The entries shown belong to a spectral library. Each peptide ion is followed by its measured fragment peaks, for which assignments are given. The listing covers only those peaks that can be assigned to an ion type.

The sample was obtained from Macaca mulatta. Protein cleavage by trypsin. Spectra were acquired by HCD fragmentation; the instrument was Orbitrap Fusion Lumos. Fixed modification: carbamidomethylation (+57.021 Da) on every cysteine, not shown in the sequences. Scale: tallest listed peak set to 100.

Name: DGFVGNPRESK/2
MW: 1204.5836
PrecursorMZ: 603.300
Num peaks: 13
120.081 65 immonium F
129.102 20 y1-H2O
130.086 4 y1-NH3
147.113 7 y1
234.146 11 y2
292.130 7 a3
320.124 52 b3
443.740 15 y8^2
545.786 11 y10^2
546.286 12 y10^2 M+1
616.344 29 y5
787.406 100 y7
886.476 45 y8
Probability: 0.99

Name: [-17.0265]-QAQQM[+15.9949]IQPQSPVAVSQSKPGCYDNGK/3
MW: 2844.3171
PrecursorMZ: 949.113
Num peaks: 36
226.119 16 int QP
257.125 11 int QQ
268.165 8 int PVA
311.135 25 b3
313.151 17 int PQS
318.177 5 y3
328.161 12 int AQQ
355.198 6 int SPVA
389.184 11 int QM[+15.9949]I
404.162 5 int QQM[+15.9949]
439.194 54 b4
454.269 8 int PVAVS
509.274 6 int PQSPV
522.233 14 b5-CH4SO
568.216 9 b5-H2O
569.208 12 b5-NH3
580.312 5 int PQSPVA
586.231 100 b5
670.801 7 y12^2
699.314 7 b6
763.379 7 b7-CH4SO
853.912 11 y16^2
854.412 16 y16^2 M+1
892.359 7 y8-H2O
893.356 8 y8-NH3
910.375 66 y8
1009.985 47 y19^2
1038.472 7 y9
1065.015 11 y20-H2O^2
1065.506 30 y20-NH3^2
1236.533 8 y11-NH3
1340.596 30 y12
1439.649 11 y13
1493.674 5 y14-NH3
1510.690 12 y14
1706.816 14 y16
Probability: 0.99

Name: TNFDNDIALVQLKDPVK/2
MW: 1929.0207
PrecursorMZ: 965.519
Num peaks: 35
169.134 8 int PV-CO
197.129 10 int PV
216.098 71 b2
263.103 7 int FD
341.219 9 int LVQ
343.235 75 y3
345.105 10 int DND
363.168 18 b3
377.145 12 int NFD
458.263 24 y4
461.171 7 b4-NH3
478.197 11 b4
485.270 9 int QLKD
492.172 17 int FDND
575.208 8 b5-NH3
586.357 24 y5
689.258 9 b6-H2O
690.240 21 b6-NH3
699.441 20 y6
707.266 27 b6
803.328 11 b7-NH3
809.494 8 y7-H2O
810.481 17 y7-NH3
827.501 32 y7
857.978 10 y15^2
874.354 9 b8-NH3
926.566 48 y8
956.995 8 parent-NH3^2
1039.654 48 y9
1110.687 100 y10
1223.773 29 y11
1338.800 18 y12
1339.797 20 y12 M+1
1452.849 20 y13
1567.855 22 y14
Probability: 0.99